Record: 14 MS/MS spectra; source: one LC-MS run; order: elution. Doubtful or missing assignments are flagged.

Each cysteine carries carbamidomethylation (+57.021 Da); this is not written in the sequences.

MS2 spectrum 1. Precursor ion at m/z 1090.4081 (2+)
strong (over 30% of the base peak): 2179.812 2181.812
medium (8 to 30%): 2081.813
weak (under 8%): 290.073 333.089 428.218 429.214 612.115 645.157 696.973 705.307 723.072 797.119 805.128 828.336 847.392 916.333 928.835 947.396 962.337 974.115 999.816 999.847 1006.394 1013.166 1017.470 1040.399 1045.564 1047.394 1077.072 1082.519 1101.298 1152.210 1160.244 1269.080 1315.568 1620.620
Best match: TGVTS(+79.97)TSDSEEEGDDQEGEK
Certainty: 0.25
Other candidates: TGVTSTSDS(+79.97)EEEGDDQEGEK (confidence 0.20); TGVTSTS(+79.97)DSEEEGDDQEGEK (confidence 0.20); TGVT(+79.97)STSDSEEEGDDQEGEK (confidence 0.10)
These differ only in where the modification sits.
Identified fragments, taking the likeliest candidate:
705.307	y6
1006.394	y9
916.333	b9
428.218	b5-H3PO4
947.396	b10-H3PO4
1620.620	b16-H3PO4
2179.812	p

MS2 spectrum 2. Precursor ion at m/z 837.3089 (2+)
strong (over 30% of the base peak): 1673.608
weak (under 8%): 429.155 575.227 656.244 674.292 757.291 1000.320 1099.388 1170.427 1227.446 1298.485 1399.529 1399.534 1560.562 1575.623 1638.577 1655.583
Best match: NCTAGAVY(+79.97)TY(+79.97)HEK
Certainty: 0.98
Identified fragments:
656.244	y4
757.291	y5
1000.320	y6
1099.388	y7
1170.427	y8
1227.446	y9
1298.485	y10
1399.534	y11
575.227	b6
674.292	b7
429.155	b4-H2O
1673.608	p

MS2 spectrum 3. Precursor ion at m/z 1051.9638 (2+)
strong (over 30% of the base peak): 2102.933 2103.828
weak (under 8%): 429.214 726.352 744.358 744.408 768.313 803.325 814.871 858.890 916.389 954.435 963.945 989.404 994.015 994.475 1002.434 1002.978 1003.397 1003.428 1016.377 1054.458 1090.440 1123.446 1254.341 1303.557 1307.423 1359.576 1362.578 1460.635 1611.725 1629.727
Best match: SNVSSPATPTASSSSSTT(+79.97)PTR
Certainty: 0.30
Other candidates: SNVSSPATPTASSSSS(+79.97)TTPTR (confidence 0.15); SNVSSPATPTASSSS(+79.97)STTPTR (confidence 0.10); SNVSSPATPTASSS(+79.97)SSTTPTR (confidence 0.10)
These differ only in where the modification sits.
Identified fragments, taking the likeliest candidate:
916.389	y8
1003.397	y9
1090.440	y10
1359.576	y13
1460.635	y14
814.871	y16^2
744.358	b8
1611.725	y16-NH3
726.352	b8-H2O
1002.978	p-H3PO4^2
2102.933	p

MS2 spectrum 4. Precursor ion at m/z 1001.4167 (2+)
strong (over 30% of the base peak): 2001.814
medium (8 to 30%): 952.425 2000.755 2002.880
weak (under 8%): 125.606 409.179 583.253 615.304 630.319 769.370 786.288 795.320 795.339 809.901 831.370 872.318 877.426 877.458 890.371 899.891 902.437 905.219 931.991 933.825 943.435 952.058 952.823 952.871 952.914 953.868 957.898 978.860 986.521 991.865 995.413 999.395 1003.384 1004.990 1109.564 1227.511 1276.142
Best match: SHSPSSPDPDTPS(+79.97)PVGDSR
Certainty: 0.60
Other candidates: SHSPSSPDPDT(+79.97)PSPVGDSR (confidence 0.30)
These differ only in where the modification sits.
Identified fragments, taking the likeliest candidate:
630.319	y6
995.413	y9
957.898	y18^2
409.179	b4
583.253	b6
795.320	b8
952.425	p-H3PO4^2
2001.814	p

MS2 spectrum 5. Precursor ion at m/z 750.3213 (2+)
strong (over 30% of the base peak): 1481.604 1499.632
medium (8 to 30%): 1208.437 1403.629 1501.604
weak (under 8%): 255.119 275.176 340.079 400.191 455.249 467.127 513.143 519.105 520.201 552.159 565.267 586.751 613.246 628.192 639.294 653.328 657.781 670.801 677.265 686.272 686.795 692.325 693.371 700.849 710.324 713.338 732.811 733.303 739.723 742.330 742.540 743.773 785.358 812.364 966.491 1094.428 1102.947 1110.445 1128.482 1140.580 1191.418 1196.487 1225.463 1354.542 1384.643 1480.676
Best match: QGTY(+79.97)GGYFRDQK
Certainty: 0.90
Identified fragments:
275.176	y2
693.371	y5
657.781	y10^2
1110.445	b9
1225.463	b10
613.246	b10^2
677.265	b11^2
1196.487	y9-NH3
1354.542	y11-NH3
513.143	b4-NH3
1208.437	b10-NH3
1499.632	p

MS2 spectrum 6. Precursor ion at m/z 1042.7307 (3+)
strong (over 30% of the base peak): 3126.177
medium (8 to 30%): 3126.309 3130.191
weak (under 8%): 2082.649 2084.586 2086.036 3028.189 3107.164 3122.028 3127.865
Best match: EEEDKDDEEKPKIEDVGS(+79.97)DEEDDS(+79.97)GK
Certainty: 0.60
Identified fragments:
3126.177	p

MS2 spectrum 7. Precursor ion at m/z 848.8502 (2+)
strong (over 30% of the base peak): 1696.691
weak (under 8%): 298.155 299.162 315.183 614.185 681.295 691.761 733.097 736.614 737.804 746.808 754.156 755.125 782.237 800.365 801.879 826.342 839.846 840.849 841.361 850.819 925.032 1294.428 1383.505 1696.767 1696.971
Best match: WKPDY(+79.97)DSAASEYGK
Certainty: 0.30
Other candidates: WKPDYDSAAS(+79.97)EYGK (confidence 0.10); WKPDYDS(+79.97)AASEYGK (confidence 0.10); WKPDYDSAASEY(+79.97)GK (confidence 0.05)
These differ only in where the modification sits.
Identified fragments, taking the likeliest candidate:
691.761	y12^2
315.183	b2
746.808	y13-H2O^2
298.155	b2-NH3
839.846	p-H2O^2
1696.691	p

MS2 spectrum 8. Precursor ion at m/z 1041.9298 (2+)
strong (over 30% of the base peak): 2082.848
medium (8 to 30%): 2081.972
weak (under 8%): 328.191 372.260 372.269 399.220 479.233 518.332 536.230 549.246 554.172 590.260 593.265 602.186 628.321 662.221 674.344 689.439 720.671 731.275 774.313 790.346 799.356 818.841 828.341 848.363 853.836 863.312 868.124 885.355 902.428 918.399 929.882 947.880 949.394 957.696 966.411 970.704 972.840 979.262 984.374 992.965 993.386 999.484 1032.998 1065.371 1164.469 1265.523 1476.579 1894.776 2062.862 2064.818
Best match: STPYSAYDPETY(+79.97)TGHWK
Certainty: 0.45
Other candidates: STPYSAY(+79.97)DPETYTGHWK (confidence 0.30); STPYSAYDPET(+79.97)YTGHWK (confidence 0.15)
These differ only in where the modification sits.
Identified fragments, taking the likeliest candidate:
628.321	y5
1476.579	y11
774.313	y12^2
1894.776	y15
947.880	y15^2
536.230	b5
885.355	b8
2082.848	p

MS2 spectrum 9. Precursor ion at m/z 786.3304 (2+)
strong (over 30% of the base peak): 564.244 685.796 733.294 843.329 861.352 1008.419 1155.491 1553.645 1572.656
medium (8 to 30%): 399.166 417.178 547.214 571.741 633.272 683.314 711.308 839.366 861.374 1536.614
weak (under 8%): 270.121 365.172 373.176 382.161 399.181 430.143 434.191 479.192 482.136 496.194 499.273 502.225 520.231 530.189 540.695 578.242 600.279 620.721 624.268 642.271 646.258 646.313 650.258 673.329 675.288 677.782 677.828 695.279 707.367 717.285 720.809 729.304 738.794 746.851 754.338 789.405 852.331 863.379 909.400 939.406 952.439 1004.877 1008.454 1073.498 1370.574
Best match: NSSQFFQSY(+79.97)VER
Certainty: 0.99
Identified fragments:
646.258	y4
733.294	y5
861.352	y6
1008.419	y7
1155.491	y8
578.242	y8^2
642.271	y9^2
1370.574	y10
685.796	y10^2
729.304	y11^2
417.178	b4
564.244	b5
711.308	b6
839.366	b7
843.329	y6-H2O
496.194	y7-NH3^2
633.272	y9-H2O^2
720.809	y11-NH3^2
399.166	b4-H2O
547.214	b5-NH3
683.314	a6

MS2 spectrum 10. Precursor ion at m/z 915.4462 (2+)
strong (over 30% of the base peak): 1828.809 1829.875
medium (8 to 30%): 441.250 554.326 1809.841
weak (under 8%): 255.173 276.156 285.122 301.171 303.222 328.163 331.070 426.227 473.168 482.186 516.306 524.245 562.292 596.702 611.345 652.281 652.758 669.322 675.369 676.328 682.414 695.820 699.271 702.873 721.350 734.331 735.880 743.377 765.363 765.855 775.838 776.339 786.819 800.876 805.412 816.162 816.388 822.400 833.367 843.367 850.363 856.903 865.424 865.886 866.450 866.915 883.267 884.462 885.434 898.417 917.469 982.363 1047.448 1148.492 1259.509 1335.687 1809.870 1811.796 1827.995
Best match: AQQLIQTY(+79.97)ELNETAK
Certainty: 0.60
Other candidates: AQQLIQT(+79.97)YELNETAK (confidence 0.25)
These differ only in where the modification sits.
Identified fragments, taking the likeliest candidate:
562.292	y5
675.369	y6
1047.448	y8
1148.492	y9
328.163	b3
441.250	b4
554.326	b5
1259.509	y10-NH3
866.450	p-H3PO4^2
1829.875	p

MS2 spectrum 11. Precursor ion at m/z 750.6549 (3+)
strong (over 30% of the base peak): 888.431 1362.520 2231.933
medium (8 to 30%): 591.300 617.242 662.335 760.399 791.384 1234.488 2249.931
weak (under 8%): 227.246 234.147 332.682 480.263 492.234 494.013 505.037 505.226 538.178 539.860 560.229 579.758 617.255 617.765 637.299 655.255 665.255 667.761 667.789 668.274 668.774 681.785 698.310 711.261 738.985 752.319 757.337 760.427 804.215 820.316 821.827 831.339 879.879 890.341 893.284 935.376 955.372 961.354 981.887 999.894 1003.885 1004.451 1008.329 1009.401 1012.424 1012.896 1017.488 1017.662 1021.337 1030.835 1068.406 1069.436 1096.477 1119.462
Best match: LLDRFDY(+79.97)DDEPEAVEESK
Certainty: 0.90
Identified fragments:
234.147	y2
492.234	y4
591.300	y5
662.335	y6
791.384	y7
888.431	y8
1017.488	y9
760.399	b6
617.242	b9^2
1362.520	b10
879.879	b14^2
1003.885	y16-NH3^2
821.827	b13-NH3^2
935.376	b15-H2O^2
999.894	b16-H2O^2

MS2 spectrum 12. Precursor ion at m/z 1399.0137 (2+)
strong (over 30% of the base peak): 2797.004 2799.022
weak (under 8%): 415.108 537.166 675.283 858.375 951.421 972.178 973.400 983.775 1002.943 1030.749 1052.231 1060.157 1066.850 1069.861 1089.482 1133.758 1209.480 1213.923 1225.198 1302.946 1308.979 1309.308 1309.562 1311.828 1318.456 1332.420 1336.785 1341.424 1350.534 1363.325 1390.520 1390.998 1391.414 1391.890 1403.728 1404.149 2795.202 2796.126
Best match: GAYGGGY(+79.97)GGYDDYNGYNDGYGFGSDR
Certainty: 0.20
Other candidates: GAYGGGYGGY(+79.97)DDYNGYNDGYGFGSDR (confidence 0.15); GAYGGGYGGYDDY(+79.97)NGYNDGYGFGSDR (confidence 0.10); GAY(+79.97)GGGYGGYDDYNGYNDGYGFGSDR (confidence 0.10)
These differ only in where the modification sits.
Identified fragments, taking the likeliest candidate:
858.375	y8
973.400	y9
1390.520	p-NH3^2
2797.004	p

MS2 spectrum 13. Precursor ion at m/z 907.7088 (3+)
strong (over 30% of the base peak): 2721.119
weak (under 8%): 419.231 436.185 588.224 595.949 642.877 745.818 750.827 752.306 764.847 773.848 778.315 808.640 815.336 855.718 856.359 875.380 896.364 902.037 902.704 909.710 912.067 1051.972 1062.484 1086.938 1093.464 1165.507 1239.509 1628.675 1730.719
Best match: MY(+79.97)SHPLHNDPNLETVY(+79.97)TLCEK
Certainty: 0.30
Other candidates: MY(+79.97)SHPLHNDPNLET(+79.97)VYTLCEK (confidence 0.15)
These differ only in where the modification sits.
Identified fragments, taking the likeliest candidate:
436.185	y3
1093.464	y8
773.848	y12^2
588.224	b9^2
1628.675	b13
1086.938	b17^2
764.847	y12-H2O^2
1165.507	y19-NH3^2
856.359	b14-H2O^2
902.037	p-NH3^3
2721.119	p

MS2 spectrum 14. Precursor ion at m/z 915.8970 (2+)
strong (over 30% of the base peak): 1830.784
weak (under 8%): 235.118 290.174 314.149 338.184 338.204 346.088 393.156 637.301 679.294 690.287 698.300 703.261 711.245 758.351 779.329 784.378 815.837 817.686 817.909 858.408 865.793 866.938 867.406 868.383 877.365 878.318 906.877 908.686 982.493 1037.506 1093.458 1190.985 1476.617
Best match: SLHPWYGIT(+79.97)PTSS(+79.97)PK
Certainty: 0.50
Other candidates: SLHPWYGITPTS(+79.97)S(+79.97)PK (confidence 0.15); SLHPWYGIT(+79.97)PTS(+79.97)SPK (confidence 0.10); SLHPWYGITPT(+79.97)SS(+79.97)PK (confidence 0.05)
These differ only in where the modification sits.
Identified fragments, taking the likeliest candidate:
815.837	y13^2
338.184	b3
784.378	b6
393.156	y3-H2O
779.329	y7-H3PO4
1037.506	b9-H3PO4
906.877	p-H2O^2
1830.784	p

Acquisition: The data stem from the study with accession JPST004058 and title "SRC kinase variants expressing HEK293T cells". Species of origin: Homo sapiens. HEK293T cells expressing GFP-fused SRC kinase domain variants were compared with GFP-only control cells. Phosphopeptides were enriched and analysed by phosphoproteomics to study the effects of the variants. Lysate digested with EasyPep Mini kit; phosphopeptides enriched with High-Select TiO2 kit; LC-MS/MS. Experimental condition: strain: HEK293T; material: cell lysate; extract: TiO2 phosphopeptide enrichment. The protein sample was treated with trypsin for digestion.